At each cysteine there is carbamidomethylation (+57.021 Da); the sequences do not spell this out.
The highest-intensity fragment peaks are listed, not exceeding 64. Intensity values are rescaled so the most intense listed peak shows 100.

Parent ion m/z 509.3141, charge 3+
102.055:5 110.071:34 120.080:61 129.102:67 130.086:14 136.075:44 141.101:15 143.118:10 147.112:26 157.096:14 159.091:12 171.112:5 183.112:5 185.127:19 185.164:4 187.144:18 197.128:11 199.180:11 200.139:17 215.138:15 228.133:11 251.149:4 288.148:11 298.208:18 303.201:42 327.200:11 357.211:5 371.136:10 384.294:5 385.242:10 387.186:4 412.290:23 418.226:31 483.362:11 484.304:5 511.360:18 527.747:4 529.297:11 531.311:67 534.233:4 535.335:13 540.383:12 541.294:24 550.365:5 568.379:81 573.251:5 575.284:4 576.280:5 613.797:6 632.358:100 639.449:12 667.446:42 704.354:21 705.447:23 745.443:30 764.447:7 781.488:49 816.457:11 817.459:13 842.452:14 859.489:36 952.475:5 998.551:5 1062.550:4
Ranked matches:
#1 KLGLVGVNLTLDGVK, probability 99%
Mods: none | Chemical formula: C69H124N18O20 | Monoisotopic mass: 1524.9239 Da | Explained intensity: 66% | Source protein: ATP-citrate synthase (ACLY, P53396) | Position in protein: 68-82 | Organism: Homo sapiens | Measured neutral mass: 1524.920 Da
Fragment assignments: 147.11: y1 +K; 303.20: y3 +GV; 418.23: y4 +D; 531.31: y5 +L; 632.36: y6 +T; 745.44: y7 +L; 859.49: y8 +N; 412.29: b4; 511.36: b5 +V; 568.38: b6 +G; 667.45: b7 +V; 781.49: b8 +N; 129.10: y1-H2O; 130.09: y1-NH3; 842.45: y8-NH3; 998.55: y10-NH3; 141.10: b3-H2O++; 550.37: b6-H2O; 384.29: a4; 483.36: a5; 540.38: a6; 639.45: a7; 143.12: int(LG-CO); 157.10: int(VG); 171.11: int(LG); 187.14: int(LT-CO); 197.13: int(LT-H2O); 200.14: int(NL-CO); 215.14: int(LT); 228.13: int(NL); 327.20: int(VNL); 387.19: int(TLDG)

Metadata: The sample material stems from Homo sapiens. How were the ions fragmented? By HCD.